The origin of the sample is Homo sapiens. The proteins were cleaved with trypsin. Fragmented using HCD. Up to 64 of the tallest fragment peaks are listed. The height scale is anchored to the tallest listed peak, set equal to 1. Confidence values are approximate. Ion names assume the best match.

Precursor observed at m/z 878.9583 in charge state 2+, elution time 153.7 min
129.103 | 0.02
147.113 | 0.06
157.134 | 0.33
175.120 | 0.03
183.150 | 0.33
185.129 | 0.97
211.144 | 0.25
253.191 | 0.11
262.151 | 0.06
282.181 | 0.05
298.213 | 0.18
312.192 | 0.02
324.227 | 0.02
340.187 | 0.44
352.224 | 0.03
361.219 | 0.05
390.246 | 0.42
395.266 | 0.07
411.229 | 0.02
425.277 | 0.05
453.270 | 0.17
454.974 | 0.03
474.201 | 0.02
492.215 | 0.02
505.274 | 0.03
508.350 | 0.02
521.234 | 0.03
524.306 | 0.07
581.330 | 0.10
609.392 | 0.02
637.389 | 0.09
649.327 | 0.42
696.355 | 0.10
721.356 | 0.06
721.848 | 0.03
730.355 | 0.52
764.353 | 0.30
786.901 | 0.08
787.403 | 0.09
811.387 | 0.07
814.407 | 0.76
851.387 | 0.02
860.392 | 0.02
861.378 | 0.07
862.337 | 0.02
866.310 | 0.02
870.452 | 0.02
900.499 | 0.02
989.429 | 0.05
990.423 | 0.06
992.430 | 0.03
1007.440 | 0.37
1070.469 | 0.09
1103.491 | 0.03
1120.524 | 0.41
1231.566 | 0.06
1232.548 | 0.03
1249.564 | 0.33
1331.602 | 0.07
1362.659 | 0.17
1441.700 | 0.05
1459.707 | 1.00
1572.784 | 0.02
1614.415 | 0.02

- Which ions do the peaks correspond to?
  y1+ +K 147.113; y3+ +SR 390.246; y4+ +D 505.274; y6+ +GS 649.327; y7+ +D 764.353; y9+ +QD 1007.440; y10+ +L 1120.524; y11+ +E 1249.564; y12+ +L 1362.659; y13+ +P 1459.707; y13++ 730.355; y14+ +L 1572.784; y14++ 786.901; b2+ +AL 185.129; b3+ +L 298.213; b4+ +P 395.266; b5+ +L 508.350; b6+ +E 637.389; y1-H2O+ 129.103; y8-H2O+ 861.378; y9-H2O+ 989.429; y10-NH3+ 1103.491; y11-H2O+ 1231.566; y11-NH3+ 1232.548; y13-H2O+ 1441.700; y13-H2O++ 721.356; y13-NH3++ 721.848; a2+ 157.134; parent-NH3++ 870.452; internal-LP-CO 183.150; internal-LP 211.144; internal-LLP 324.227; internal-PLE 340.187; internal-LPLE 453.270; internal-PLELQ 581.330; internal-PLELQD 696.355; y14++ isotope 787.403; y9-H2O+ isotope 990.423

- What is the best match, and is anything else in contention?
    ALLPLELQDDGSDSRK (prob. 99%)

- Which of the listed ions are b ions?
  b2, b3, b4, b5 and b6.

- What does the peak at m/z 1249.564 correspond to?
  m/z 1249.564 is y11+: the last 11 residues (ELQDDGSDSRK), charge 1+.